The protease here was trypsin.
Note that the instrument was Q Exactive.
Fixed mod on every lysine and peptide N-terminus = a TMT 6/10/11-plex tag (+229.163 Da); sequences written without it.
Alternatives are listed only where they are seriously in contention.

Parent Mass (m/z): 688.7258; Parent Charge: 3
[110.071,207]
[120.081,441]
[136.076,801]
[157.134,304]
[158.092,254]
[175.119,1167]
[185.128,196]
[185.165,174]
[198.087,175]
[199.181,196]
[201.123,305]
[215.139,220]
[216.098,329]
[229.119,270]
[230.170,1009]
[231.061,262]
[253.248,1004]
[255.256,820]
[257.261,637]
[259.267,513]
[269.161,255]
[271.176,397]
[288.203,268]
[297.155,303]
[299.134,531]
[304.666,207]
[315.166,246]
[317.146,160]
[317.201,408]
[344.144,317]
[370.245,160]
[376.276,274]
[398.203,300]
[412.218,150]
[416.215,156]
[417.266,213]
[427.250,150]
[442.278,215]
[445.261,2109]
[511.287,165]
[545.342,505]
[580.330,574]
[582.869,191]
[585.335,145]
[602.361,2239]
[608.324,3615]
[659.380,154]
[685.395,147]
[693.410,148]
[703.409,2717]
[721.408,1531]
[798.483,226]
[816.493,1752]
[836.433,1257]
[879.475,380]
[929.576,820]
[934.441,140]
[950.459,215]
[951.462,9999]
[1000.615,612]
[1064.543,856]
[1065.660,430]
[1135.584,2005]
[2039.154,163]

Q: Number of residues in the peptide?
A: 17 amino acid residues.

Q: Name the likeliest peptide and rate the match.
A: SQYLDDIAILTGGTVIR - very strong

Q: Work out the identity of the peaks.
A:
y1 175.119
y2 288.203
y5 545.342
y6 602.361
y7 703.409
y8 816.493
y9 929.576
y10 1000.615
b1 317.201
b2 445.261
b3 608.324
b4 721.408
b5 836.433
b6 951.462
b7 1064.543
b8 1135.584
y1-NH3 158.092
y2-NH3 271.176
y3-NH3 370.245
y6-NH3 585.335
y7-H2O 685.395
y8-H2O 798.483
b2-H2O 427.250
b6-NH3 934.441
a2 417.266
a3 580.330
a4 693.410
int(IA-CO) 157.134
int(IA) 185.128
int(TGG-H2O) 198.087
int(TV) 201.123
int(LT) 215.139
int(TGG) 216.098
int(LD) 229.119
int(DD) 231.061
int(GGTV) 315.166
int(TGGT) 317.146
int(LDD) 344.144
immonium Y 136.076
tag ion 230.170

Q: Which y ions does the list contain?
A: y1, y2, y5, y6, y7, y8, y9 and y10.

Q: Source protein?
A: RuBisCO large subunit-binding protein subunit beta, chloroplastic (P08927, Pisum sativum), residues 334 to 350; number of other genes with the same peptide: 1.

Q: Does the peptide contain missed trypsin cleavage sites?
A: No, none.

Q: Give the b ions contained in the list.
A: b1, b2, b3, b4, b5, b6, b7 and b8.